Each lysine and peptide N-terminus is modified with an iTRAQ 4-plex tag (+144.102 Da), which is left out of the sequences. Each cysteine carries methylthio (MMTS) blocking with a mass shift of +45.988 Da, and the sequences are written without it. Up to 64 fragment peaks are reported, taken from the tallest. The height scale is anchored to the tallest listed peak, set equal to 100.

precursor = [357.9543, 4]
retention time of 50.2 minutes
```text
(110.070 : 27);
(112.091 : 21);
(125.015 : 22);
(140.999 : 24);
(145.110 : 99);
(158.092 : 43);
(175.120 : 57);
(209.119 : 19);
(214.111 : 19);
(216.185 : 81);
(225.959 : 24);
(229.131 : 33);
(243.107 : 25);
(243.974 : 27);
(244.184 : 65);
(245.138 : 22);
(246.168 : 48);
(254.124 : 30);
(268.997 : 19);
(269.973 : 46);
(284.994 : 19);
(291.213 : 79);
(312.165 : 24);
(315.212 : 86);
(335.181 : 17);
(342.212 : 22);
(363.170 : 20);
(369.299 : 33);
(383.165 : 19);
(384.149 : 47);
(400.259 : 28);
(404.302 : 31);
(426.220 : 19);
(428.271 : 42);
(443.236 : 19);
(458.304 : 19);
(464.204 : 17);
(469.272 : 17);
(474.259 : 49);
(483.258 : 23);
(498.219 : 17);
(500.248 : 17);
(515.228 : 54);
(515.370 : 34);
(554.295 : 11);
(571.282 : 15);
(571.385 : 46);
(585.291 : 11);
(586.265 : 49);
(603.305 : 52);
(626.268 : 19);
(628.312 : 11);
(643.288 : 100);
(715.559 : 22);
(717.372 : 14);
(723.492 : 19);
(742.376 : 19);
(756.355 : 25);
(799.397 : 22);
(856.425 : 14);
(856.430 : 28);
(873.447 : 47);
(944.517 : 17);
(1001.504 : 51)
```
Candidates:
  VALGANREDLAR, probability 99%
Precursor mass error: -6.0 ppm | Backbone bonds with an ion: 6 of 11 | Precursor neutral mass: 1427.788 Da | Residues whose order the peaks leave open: V1-A2, G4-A5, N6-R7, D9-A11
Assigned peaks: y1+ 175.120 | y4+ 474.259 | y5+ 603.305 | y7+ 873.447 | y9+ 1001.504 | b2+ 315.212 | y1-NH3+ 158.092 | y3-NH3+ 342.212 | y5-H2O+ 585.291 | y6-NH3+ 742.376 | y7-NH3+ 856.425 | b8-H2O++ 469.272 | internal-GAN 243.107

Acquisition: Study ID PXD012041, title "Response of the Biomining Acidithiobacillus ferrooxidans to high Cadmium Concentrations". Sample origin: Acidithiobacillus ferrooxidans ATCC 53993. Protein cleavage by trypsin. What were the spectra measured on? TripleTOF 5600.